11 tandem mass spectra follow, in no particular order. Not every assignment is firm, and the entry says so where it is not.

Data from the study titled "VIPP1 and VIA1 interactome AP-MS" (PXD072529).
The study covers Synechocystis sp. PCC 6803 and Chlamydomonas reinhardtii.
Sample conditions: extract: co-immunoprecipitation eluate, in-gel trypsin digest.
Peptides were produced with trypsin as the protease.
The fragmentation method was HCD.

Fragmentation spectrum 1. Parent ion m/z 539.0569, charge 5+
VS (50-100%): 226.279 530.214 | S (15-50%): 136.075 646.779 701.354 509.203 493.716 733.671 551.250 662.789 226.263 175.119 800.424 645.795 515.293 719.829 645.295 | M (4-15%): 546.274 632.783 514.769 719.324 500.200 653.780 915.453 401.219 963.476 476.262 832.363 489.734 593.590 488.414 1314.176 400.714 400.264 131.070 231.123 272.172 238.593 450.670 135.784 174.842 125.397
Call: IDKHPNADSLYLEEIDVGEDKPR + a calcium ion in place of two protons (+37.947 Da) (site open) [0.90]
Annotated peaks: Y immonium (136.075), y_1 (175.119), y_2 (272.172), y_3 (400.264), y_7++ (400.714), b_4-H2O (476.262), b_9++ (489.734), y_9++ (514.769), y_4 (515.293), b_10++ (546.274), y_11-H2O++ (653.780), y_11++ (662.789), y_6 (701.354), y_12++ (719.324), y_12++ isotope (719.829), y_7 (800.424), b_14++ (832.363), y_8 (915.453)

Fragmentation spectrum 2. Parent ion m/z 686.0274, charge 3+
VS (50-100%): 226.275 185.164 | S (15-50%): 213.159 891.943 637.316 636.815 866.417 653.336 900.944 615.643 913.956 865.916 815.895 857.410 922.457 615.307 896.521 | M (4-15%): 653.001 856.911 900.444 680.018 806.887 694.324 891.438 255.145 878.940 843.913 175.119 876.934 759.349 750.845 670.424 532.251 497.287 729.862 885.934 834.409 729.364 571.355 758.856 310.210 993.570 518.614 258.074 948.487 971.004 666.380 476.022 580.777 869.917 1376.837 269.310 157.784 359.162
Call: VLLTLEDGPSPPEVVTVPR plus a potassium ion in place of a proton (+37.956 Da), site not determined [0.90]
Annotated peaks: y_1 (175.119), a_2 (185.164), b_2 (213.159), y_2-NH3 (255.145), y_9++ (497.287), y_5 (571.355), y_17+++ (615.307), y_17+++ isotope (615.643), y_18+++ (653.001), y_18+++ isotope (653.336), y_6 (670.424), prec-H2O+++ (680.018), y_13++ (694.324), y_14++ (758.856), y_15-NH3++ (806.887), y_16-H2O++ (856.911), y_16-NH3++ (857.410), y_16++ (865.916), y_16++ isotope (866.417), y_8 (896.521), y_17-NH3++ (913.956), y_17++ (922.457), y_9 (993.570)

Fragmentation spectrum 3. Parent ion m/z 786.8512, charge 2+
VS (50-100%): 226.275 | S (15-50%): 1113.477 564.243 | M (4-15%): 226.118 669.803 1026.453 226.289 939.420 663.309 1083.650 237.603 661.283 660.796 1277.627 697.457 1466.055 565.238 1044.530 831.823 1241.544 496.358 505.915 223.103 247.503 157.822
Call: FSPQSSFEVPM(+31.99)ER [0.85]
Modifications: dioxidation on M11 | Backbone bonds with an ion: 7 of 12
Annotated peaks: y_4 (564.243), y_11-H2O++ (660.796), y_11-NH3++ (661.283), y_5 (663.309), y_11++ (669.803), y_7 (939.420), y_8 (1026.453), y_9 (1113.477), y_10 (1241.544)

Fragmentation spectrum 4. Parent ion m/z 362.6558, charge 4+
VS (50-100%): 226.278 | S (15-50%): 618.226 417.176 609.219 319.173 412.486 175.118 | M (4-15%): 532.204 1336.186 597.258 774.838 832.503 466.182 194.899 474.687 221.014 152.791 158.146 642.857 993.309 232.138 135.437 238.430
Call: LVGDDDVVYDSGR plus a calcium ion in place of two protons (+37.947 Da), site not determined [0.90]
Annotated peaks: y_1 (175.118), y_2 (232.138), y_3 (319.173), y_7++ (417.176), y_8-NH3++ (466.182), y_8++ (474.687), y_9++ (532.204), b_6-H2O (597.258), y_11-H2O++ (609.219), y_11++ (618.226)

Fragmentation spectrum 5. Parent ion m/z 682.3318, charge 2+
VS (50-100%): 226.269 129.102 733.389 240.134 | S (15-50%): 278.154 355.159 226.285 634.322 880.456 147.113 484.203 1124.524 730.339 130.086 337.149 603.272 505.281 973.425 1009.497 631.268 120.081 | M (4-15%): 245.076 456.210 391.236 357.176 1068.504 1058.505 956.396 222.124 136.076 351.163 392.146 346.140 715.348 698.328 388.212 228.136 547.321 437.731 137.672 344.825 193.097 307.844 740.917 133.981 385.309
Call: (-18.01)-EKDEFVENIMK [0.75]
Annotated peaks: F immonium (120.081), y_1-H2O (129.102), y_1-NH3 (130.086), y_1 (147.113), b_2-H2O (222.124), int(NI) (228.136), b_2 (240.134), int(DE) (245.076), y_2 (278.154), b_3-H2O (337.149), b_3 (355.159), int(ENI) (357.176), y_3 (391.236), int(DEF) (392.146), a_4 (456.210), b_4 (484.203), y_4 (505.281), a_5 (603.272), b_5 (631.268), y_5 (634.322), b_6 (730.339), y_6 (733.389), y_7 (880.456), b_8-NH3 (956.396), b_8 (973.425), y_8 (1009.497), b_9-H2O (1068.504), y_9 (1124.524)

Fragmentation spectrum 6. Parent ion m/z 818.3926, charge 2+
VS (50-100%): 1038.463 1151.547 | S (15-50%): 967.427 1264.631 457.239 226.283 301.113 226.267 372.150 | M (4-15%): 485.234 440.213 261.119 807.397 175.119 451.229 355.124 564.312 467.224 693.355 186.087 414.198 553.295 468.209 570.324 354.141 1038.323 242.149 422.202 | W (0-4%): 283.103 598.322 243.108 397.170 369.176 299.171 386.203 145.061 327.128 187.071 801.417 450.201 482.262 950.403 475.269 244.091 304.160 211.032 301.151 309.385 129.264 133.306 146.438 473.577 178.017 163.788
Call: AN(+0.98)GQIIAC(+57.02)NEIFER [0.95]
Modifications: deamidation on N2 and carbamidomethylation on C8 | Backbone bonds with an ion: 12 of 13
Annotated peaks: y_1 (175.119), int(GQ) (186.087), b_2 (187.071), int(QI) (242.149), b_3 (244.091), int(GQI) (299.171), int(N(+0.98)GQ) (301.113), y_2 (304.160), b_4-H2O (354.141), b_4-NH3 (355.124), b_4 (372.150), int(N(+0.98)GQI) (414.198), y_3 (451.229), a_5 (457.239), b_5-H2O (467.224), b_5-NH3 (468.209), b_5 (485.234), y_4 (564.312), a_6 (570.324), b_6 (598.322), y_5 (693.355), y_6 (807.397), y_7-NH3 (950.403), y_7 (967.427), y_8 (1038.463), y_9 (1151.547), y_10 (1264.631)

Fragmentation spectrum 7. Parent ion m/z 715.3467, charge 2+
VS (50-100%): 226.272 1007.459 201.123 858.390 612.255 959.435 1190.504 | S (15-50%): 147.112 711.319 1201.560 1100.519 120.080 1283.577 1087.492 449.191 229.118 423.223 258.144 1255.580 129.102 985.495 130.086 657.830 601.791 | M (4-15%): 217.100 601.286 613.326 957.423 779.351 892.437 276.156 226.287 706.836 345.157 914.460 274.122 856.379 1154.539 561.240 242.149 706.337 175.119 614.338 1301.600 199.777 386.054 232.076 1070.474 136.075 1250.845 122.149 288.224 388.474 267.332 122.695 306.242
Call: unidentified

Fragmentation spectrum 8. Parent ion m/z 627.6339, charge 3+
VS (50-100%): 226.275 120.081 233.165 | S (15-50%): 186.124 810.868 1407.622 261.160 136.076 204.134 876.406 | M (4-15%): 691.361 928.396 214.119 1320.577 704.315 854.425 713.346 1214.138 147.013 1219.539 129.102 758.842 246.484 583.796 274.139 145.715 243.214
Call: FINVSTDEVYGETSLGK, carrying a sodium ion in place of a proton (+21.982 Da) at an undetermined site [0.90]
Annotated peaks: F immonium (120.081), y_1-H2O (129.102), Y immonium (136.076), y_2-H2O (186.124), y_2 (204.134), int(NV) (214.119), a_2 (233.165), b_2 (261.160), y_7 (691.361), y_13++ (704.315), y_15++ (810.868), y_8 (854.425), b_8 (928.396), y_11 (1219.539), y_12 (1320.577), y_13 (1407.622)

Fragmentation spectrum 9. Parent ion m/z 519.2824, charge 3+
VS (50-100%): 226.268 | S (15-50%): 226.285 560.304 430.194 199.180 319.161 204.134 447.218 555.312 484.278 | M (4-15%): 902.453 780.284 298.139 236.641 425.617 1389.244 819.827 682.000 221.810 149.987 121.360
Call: LLQEAVDNLIQN(+0.98)GK [0.99]
Modifications: deamidation on N12 | Backbone bonds with an ion: 7 of 13
Annotated peaks: a_2 (199.180), y_2 (204.134), y_3 (319.161), y_4-NH3 (430.194), y_4 (447.218), b_4 (484.278), b_5 (555.312), y_5 (560.304), y_8 (902.453)

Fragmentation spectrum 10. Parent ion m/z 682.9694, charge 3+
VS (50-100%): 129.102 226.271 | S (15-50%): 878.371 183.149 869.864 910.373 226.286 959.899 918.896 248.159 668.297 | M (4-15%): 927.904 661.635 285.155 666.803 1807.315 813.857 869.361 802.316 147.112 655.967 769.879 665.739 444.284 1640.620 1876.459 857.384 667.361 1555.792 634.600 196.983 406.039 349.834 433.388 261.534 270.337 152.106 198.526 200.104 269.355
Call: KVEEDDNFM(+15.99)DLVNPVTK + a calcium ion in place of two protons (+37.947 Da) (site open) [0.40]
Annotated peaks: y_1-H2O (129.102), y_1 (147.112), y_2 (248.159), y_4 (444.284), prec-CH4SO+++ (661.635), b_13++ (802.316), y_15-CH4SO++ (878.371), y_15++ (910.373), y_16-CH4SO++ (927.904), y_16++ (959.899)

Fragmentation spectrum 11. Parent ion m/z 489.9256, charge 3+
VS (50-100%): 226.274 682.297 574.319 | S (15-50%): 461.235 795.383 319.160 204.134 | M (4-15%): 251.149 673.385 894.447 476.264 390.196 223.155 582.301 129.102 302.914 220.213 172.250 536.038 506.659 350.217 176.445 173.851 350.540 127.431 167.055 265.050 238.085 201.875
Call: HLVC(+57.02)N(+0.98)GLVLAADGK [0.95]
Modifications: carbamidomethylation on C4 and deamidation on N5 | Backbone bonds with an ion: 9 of 13
Annotated peaks: y_1-H2O (129.102), y_2 (204.134), a_2 (223.155), b_2 (251.149), y_3 (319.160), b_3 (350.217), y_4 (390.196), y_5 (461.235), y_6 (574.319), y_7 (673.385), b_6 (682.297), b_7 (795.383), b_8 (894.447)